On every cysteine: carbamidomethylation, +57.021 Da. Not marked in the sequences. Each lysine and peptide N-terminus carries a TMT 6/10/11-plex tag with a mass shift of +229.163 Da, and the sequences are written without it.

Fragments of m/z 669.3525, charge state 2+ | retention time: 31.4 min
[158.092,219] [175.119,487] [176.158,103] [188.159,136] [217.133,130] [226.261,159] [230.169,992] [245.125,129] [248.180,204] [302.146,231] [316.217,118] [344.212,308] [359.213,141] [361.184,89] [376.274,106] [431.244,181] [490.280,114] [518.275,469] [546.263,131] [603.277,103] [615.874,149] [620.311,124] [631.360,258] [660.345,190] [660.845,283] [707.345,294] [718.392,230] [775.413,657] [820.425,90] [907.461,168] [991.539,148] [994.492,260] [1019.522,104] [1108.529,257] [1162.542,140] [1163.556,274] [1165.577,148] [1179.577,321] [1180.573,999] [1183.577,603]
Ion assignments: {"175.119": "y1 +R", "620.311": "y6", "707.345": "y7 +S", "820.425": "y8 +I", "907.461": "y9 +S", "994.492": "y10 +S", "344.212": "b1 +N", "431.244": "b2 +S", "518.275": "b3 +S", "631.360": "b4 +I", "718.392": "b5 +S", "775.413": "b6 +G", "158.092": "y1-NH3", "245.125": "y2-NH3", "302.146": "y3-NH3", "546.263": "y5-NH3", "316.217": "a1", "490.280": "a3", "660.345": "p-H2O 2+", "660.845": "p-NH3 2+", "230.169": "intact tag"}
Rank 1: NSSISGPFGSR (near certain)
Modifications: only the fixed ones; Explained intensity: 58%; Bonds covered: 7 of 10; From protein: Periodic tryptophan protein 1 homolog (PWP1, Q13610); Location: 483-493; Species: Homo sapiens; Order not shown by the fragments: P7-S10

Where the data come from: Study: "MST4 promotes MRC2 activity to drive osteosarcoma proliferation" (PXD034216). The biological material was derived from Homo sapiens. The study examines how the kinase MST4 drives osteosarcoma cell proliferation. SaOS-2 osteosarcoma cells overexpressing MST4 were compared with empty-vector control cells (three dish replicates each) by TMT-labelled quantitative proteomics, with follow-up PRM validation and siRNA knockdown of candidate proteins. Experimental condition: strain: SaOS-2; material: osteosarcoma cells; tmt mix: MST4 overexpression and empty vector control, three replicates each. Cleaved with trypsin. Instrument: Orbitrap Fusion, HCD.